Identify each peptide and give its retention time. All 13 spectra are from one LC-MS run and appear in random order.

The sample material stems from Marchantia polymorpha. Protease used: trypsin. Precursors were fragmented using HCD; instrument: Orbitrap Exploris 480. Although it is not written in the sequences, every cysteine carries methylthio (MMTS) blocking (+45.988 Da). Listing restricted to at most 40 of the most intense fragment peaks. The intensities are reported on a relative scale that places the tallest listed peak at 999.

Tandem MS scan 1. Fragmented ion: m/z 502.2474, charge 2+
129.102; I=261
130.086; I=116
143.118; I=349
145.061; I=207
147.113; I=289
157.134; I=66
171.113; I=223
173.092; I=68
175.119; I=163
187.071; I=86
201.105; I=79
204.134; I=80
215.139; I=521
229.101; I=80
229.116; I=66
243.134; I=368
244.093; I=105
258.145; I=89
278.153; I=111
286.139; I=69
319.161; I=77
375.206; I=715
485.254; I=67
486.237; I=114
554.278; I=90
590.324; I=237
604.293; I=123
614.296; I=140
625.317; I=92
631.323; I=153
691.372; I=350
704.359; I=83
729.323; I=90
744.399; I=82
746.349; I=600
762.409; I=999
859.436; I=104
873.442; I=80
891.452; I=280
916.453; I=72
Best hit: SGLDQQPMK (99%)
Assigned peaks: {"375.206": "y3", "746.349": "y6", "147.113": "y1", "129.102": "y1-H2O", "145.061": "b2", "631.323": "y5", "614.296": "y5-NH3", "130.086": "y1-NH3", "486.237": "y4-NH3", "278.153": "y2", "859.436": "y7", "729.323": "y6-NH3", "258.145": "b3", "916.453": "y8", "286.139": "GLD internal", "485.254": "y4-H2O"}
Likely co-fragmented peptide: LEATSSQLR (2+, m/z 502.77): y1 175.119, b2 243.134, y5 590.324, y6 691.372, y7 762.409, y8 891.452
RT (min): 33.3

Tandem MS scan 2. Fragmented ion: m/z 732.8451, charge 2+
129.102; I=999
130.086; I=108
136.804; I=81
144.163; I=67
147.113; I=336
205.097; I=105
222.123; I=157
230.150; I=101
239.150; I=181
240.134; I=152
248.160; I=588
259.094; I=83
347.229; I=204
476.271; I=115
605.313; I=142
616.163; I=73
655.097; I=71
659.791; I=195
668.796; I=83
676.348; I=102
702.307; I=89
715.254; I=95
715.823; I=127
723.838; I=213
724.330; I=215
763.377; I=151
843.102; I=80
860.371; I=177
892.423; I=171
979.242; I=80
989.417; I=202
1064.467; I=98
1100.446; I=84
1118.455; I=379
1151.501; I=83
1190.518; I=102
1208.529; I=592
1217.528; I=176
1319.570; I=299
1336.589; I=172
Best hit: KQGSGDESAEEVTK (99%)
Assigned peaks: {"129.102": "y1-H2O", "1208.529": "y12", "248.160": "y2", "1118.455": "b11", "147.113": "y1", "1319.570": "y13-NH3", "724.330": "precursor-NH3^2+", "723.838": "precursor-H2O^2+", "347.229": "y3", "989.417": "b10", "659.791": "b13^2+", "239.150": "b2-H2O", "860.371": "b9", "1217.528": "b12", "1336.589": "y13", "892.423": "y8", "240.134": "b2-NH3", "763.377": "y7", "605.313": "y5", "476.271": "y4", "130.086": "y1-NH3", "676.348": "y6", "1190.518": "y12-H2O", "230.150": "y2-H2O", "1064.467": "y10", "702.307": "b7", "1100.446": "b11-H2O", "668.796": "y13^2+", "259.094": "EE internal", "1151.501": "y11"}
RT (min): 16.8

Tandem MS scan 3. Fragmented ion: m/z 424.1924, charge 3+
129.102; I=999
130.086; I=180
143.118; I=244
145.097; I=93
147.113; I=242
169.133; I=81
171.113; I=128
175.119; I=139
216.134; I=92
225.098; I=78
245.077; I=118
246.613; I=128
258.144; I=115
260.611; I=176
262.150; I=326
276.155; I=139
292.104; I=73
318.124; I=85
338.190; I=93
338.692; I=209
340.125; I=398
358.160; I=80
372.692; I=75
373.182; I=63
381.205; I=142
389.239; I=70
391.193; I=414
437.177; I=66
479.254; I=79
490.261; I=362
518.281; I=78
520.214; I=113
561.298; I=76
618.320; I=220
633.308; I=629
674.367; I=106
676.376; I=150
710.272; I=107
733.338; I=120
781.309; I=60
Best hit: HSDPTDGAVESR (99%)
Assigned peaks: {"391.193": "y3", "340.125": "b3", "490.261": "y4", "262.150": "y2", "618.320": "y6", "260.611": "b5-H2O^2+", "175.119": "y1", "520.214": "b5-H2O", "710.272": "b7", "318.124": "b6-H2O^2+", "225.098": "b2", "561.298": "y5", "437.177": "b4", "373.182": "y3-H2O", "781.309": "b8"}
RT (min): 22.2

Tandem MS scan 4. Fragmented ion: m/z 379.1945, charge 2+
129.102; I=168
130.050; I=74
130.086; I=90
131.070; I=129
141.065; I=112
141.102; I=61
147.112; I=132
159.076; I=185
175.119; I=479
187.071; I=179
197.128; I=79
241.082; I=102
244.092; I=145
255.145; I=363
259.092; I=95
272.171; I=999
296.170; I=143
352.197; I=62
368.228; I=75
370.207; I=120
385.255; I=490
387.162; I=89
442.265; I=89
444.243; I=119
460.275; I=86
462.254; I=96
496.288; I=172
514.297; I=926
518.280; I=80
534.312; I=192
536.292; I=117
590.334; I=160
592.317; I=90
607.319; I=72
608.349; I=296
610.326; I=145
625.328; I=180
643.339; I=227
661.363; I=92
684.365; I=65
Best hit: GGEELPR (99%)
Assigned peaks: {"272.171": "y2", "514.297": "y4", "385.255": "y3", "175.119": "y1", "255.145": "y2-NH3", "643.339": "y5", "159.076": "GE-CO internal", "625.328": "y5-H2O", "187.071": "GE internal", "496.288": "y4-H2O", "244.092": "b3", "241.082": "EE-H2O internal", "259.092": "EE internal", "368.228": "y3-NH3"}
RT (min): 28.9

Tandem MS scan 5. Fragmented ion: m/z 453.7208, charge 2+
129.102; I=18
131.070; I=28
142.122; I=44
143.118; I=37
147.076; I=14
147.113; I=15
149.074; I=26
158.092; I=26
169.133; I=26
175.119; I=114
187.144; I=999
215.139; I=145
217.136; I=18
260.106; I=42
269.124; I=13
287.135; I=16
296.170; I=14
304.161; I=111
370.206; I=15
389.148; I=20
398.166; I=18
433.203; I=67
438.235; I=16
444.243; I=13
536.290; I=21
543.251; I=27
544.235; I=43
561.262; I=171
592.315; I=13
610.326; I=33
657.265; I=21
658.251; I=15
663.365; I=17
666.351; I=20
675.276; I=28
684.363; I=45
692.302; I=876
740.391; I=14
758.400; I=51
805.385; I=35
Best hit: TIMQEER (99%)
Assigned peaks: {"187.144": "a2", "692.302": "y5", "561.262": "y4", "215.139": "b2", "175.119": "y1", "304.161": "y2", "433.203": "y3", "544.235": "y4-NH3", "260.106": "MQ internal", "805.385": "y6", "675.276": "y5-NH3", "543.251": "y4-H2O", "158.092": "y1-NH3", "389.148": "MQE internal", "287.135": "y2-NH3"}
RT (min): 29.4

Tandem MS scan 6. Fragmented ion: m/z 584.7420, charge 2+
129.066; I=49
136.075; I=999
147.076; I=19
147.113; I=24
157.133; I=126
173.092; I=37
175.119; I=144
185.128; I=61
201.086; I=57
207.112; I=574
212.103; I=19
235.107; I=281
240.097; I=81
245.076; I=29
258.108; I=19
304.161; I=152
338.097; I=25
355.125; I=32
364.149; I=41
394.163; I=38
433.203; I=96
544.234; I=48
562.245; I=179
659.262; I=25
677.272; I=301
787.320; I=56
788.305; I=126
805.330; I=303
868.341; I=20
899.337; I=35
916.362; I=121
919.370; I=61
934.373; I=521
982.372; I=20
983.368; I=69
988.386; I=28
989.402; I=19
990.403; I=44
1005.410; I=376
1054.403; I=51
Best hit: YAEQDEEER (99%)
Assigned peaks: {"136.075": "immonium Y", "207.112": "a2", "934.373": "y7", "1005.410": "y8", "805.330": "y6", "677.272": "y5", "235.107": "b2", "562.245": "y4", "304.161": "y2", "175.119": "y1", "788.305": "y6-NH3", "916.362": "y7-H2O", "433.203": "y3", "240.097": "EQ-H2O internal", "201.086": "AE internal", "787.320": "y6-H2O", "544.234": "y4-H2O", "364.149": "b3", "394.163": "y6-H2O^2+", "173.092": "AE-CO internal", "245.076": "DE internal", "988.386": "y8-NH3", "659.262": "y5-H2O", "258.108": "EQ internal"}
RT (min): 23.3

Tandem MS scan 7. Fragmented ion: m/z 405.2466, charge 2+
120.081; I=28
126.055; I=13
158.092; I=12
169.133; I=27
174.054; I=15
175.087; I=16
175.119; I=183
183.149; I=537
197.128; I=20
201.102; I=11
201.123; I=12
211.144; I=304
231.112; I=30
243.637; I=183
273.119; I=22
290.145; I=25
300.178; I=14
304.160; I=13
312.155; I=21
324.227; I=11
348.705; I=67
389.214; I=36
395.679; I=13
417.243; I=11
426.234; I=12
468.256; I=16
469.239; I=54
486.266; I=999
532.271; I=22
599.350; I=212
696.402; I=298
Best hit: IPLPVDR (99%)
Assigned peaks: {"486.266": "y4", "183.149": "a2", "211.144": "b2", "696.402": "y6", "599.350": "y5", "175.119": "y1", "243.637": "y4^2+", "348.705": "y6^2+", "469.239": "y4-NH3", "389.214": "y3", "169.133": "PV-CO internal", "290.145": "y2", "273.119": "y2-NH3", "312.155": "PVD internal", "197.128": "PV internal", "468.256": "y4-H2O", "300.178": "y5^2+", "158.092": "y1-NH3", "324.227": "b3"}
RT (min): 54.7

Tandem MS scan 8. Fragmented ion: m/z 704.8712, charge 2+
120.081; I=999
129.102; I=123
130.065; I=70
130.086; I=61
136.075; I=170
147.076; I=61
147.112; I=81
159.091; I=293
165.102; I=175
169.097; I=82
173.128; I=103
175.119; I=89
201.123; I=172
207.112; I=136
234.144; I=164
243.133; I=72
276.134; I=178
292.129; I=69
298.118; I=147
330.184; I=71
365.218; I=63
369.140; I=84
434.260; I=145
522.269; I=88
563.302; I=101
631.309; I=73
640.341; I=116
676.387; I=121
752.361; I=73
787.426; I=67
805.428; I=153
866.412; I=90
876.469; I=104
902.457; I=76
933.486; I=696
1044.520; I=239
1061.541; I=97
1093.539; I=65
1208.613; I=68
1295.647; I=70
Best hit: LSFQGAELESISK (99%)
Assigned peaks: {"120.081": "immonium F", "933.486": "y9", "276.134": "FQ internal", "201.123": "b2", "234.144": "y2", "805.428": "y7", "434.260": "y4", "129.102": "y1-H2O", "676.387": "y6", "876.469": "y8", "173.128": "a2", "563.302": "y5", "1061.541": "y10", "522.269": "y10-H2O^2+", "147.112": "y1", "243.133": "EL internal", "330.184": "b3-H2O", "1295.647": "y12", "1208.613": "y11", "130.086": "y1-NH3"}
RT (min): 81.8

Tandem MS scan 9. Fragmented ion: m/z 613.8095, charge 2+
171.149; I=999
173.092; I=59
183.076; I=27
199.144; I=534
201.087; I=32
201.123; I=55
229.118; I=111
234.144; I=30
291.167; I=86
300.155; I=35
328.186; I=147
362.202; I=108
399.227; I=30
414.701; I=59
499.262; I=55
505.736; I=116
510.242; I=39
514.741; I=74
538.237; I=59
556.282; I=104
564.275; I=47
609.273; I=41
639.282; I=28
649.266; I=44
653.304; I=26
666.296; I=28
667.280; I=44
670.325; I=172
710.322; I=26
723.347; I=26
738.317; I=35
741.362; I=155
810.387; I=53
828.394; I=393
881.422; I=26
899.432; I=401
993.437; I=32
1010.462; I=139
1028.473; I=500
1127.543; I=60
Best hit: VVEASANGHAGSK (99%)
Assigned peaks: {"171.149": "a2", "199.144": "b2", "1028.473": "y11", "899.432": "y10", "828.394": "y9", "670.325": "y7", "741.362": "y8", "328.186": "b3", "1010.462": "y11-H2O", "505.736": "y11-H2O^2+", "229.118": "VE internal", "362.202": "y4", "556.282": "y6", "291.167": "y3", "514.741": "y11^2+", "1127.543": "y12", "173.092": "EA-CO internal", "414.701": "y9^2+", "499.262": "y5", "201.123": "VE-CO internal", "810.387": "y9-H2O", "564.275": "y12^2+", "300.155": "VEA internal", "201.087": "EA internal", "399.227": "b4", "234.144": "y2", "183.076": "EA-H2O internal", "723.347": "y8-H2O", "881.422": "y10-H2O", "653.304": "y7-NH3"}
RT (min): 11.6

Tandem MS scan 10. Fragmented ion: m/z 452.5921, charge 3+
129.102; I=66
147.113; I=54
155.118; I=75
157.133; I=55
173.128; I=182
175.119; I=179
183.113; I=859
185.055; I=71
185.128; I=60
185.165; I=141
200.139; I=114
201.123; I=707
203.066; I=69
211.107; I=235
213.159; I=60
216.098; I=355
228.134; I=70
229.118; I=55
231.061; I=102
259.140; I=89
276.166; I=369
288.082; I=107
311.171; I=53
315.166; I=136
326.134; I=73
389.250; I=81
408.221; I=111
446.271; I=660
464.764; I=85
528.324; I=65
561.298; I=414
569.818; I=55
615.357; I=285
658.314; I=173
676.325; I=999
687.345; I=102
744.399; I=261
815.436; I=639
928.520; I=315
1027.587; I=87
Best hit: LSQVIAESGRPAK (99%)
Assigned peaks: {"183.113": "b2-H2O", "201.123": "b2", "815.436": "y8", "561.298": "b11-NH3^2+", "216.098": "SQ internal", "928.520": "y9", "615.357": "y6", "744.399": "y7", "173.128": "a2", "185.165": "VI-CO internal", "315.166": "SQV internal", "200.139": "y2-H2O", "408.221": "y8^2+", "1027.587": "y10", "464.764": "y9^2+", "228.134": "QV internal", "129.102": "y1-H2O", "528.324": "y5", "213.159": "VI internal", "185.128": "IA internal", "569.818": "b11^2+", "157.133": "IA-CO internal", "147.113": "y1", "311.171": "b3-H2O"}
RT (min): 32.7

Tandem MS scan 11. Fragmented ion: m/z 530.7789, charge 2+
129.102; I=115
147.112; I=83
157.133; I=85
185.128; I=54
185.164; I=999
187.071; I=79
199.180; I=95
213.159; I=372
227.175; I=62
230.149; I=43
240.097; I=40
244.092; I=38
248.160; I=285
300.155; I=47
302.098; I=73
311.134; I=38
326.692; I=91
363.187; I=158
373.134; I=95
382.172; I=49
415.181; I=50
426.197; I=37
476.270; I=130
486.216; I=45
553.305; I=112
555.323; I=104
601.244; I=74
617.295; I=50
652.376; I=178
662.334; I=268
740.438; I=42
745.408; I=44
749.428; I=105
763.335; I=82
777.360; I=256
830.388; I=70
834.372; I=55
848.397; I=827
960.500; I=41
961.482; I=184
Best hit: VLADGELDTK (99%)
Assigned peaks: {"185.164": "a2", "848.397": "y8", "213.159": "b2", "248.160": "y2", "662.334": "y6", "777.360": "y7", "961.482": "y9", "363.187": "y3", "476.270": "y4", "129.102": "y1-H2O", "373.134": "ADGE internal", "157.133": "LA-CO internal", "147.112": "y1", "187.071": "AD internal", "302.098": "DGE internal", "830.388": "y8-H2O", "185.128": "LA internal", "415.181": "DGEL internal", "300.155": "LAD internal", "230.149": "y2-H2O", "244.092": "ADG internal"}
RT (min): 47.4

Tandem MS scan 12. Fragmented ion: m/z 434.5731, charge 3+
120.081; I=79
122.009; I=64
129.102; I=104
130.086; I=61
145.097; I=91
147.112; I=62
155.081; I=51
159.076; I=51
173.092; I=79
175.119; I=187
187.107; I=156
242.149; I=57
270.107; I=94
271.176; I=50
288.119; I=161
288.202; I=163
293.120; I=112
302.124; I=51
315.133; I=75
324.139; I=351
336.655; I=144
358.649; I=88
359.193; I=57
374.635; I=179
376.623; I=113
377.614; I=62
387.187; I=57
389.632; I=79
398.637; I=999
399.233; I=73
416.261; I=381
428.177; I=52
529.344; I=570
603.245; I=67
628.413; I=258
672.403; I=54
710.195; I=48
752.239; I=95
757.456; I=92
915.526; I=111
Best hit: ATDVSAEVLQIR (99%)
Assigned peaks: {"529.344": "y4", "416.261": "y3", "628.413": "y5", "175.119": "y1", "288.202": "y2", "288.119": "b3", "187.107": "VS internal", "915.526": "y8", "270.107": "b3-H2O", "757.456": "y6", "145.097": "a2", "173.092": "b2", "399.233": "y3-NH3", "242.149": "LQ internal", "359.193": "a4", "387.187": "b4", "159.076": "SA internal", "155.081": "b2-H2O", "271.176": "y2-NH3"}
RT (min): 76.7

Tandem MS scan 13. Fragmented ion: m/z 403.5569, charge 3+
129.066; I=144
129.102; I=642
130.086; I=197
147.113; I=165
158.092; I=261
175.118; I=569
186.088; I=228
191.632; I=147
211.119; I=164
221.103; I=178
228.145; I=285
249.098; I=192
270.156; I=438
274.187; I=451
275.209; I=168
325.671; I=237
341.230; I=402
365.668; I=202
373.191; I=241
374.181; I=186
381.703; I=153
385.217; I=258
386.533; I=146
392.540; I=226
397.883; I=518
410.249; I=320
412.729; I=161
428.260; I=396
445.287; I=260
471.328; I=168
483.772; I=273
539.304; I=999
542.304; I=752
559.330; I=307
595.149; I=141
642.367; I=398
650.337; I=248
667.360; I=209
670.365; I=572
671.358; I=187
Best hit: RALSNQHQVR (99%)
Assigned peaks: {"539.304": "y4", "542.304": "b5", "670.365": "b6", "175.118": "y1", "397.883": "precursor-NH3^3+", "274.187": "y2", "270.156": "y4^2+", "341.230": "b3", "642.367": "a6", "428.260": "b4", "410.249": "b4-H2O", "228.145": "b2", "158.092": "y1-NH3", "385.217": "y3-NH3", "650.337": "y5-NH3", "325.671": "y5-NH3^2+", "667.360": "y5", "211.119": "b2-NH3"}
RT (min): 11.5